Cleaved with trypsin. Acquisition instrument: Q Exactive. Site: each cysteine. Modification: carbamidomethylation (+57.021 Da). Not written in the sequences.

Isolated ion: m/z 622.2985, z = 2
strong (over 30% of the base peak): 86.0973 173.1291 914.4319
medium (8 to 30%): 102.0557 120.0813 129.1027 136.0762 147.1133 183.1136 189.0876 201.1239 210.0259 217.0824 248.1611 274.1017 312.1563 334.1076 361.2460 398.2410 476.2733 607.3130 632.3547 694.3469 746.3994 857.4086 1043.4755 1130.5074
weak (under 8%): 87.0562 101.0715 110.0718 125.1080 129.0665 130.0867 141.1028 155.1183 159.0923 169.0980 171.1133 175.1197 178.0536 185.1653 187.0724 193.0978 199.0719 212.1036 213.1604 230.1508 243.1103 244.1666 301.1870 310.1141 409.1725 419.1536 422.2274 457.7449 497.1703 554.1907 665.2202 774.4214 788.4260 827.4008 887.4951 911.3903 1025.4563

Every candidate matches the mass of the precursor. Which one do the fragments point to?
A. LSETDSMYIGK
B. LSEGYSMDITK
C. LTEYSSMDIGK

(B)

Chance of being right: 99%
Fragment ions: 86.0973 imm(L/I), 914.4319 y8, 173.1291 a2, 694.3469 y6, 1130.5074 y10, 129.1027 y1-H2O, 136.0762 imm(Y), 201.1239 b2, 1043.4755 y9, 248.1611 y2, 102.0557 imm(E), 183.1136 b2-H2O, 147.1133 y1, 476.2733 y4, 857.4086 y7, 361.2460 y3, 607.3130 y5, 217.0824 internal SE, 189.0876 internal SE-CO, 334.1076 internal SMD, 274.1017 internal SEG, 312.1563 b3-H2O, 130.0867 y1-NH3, 1025.4563 y9-H2O, 199.0719 internal SE-H2O, 187.0724 internal EG, 230.1508 y2-H2O, 497.1703 internal YSMD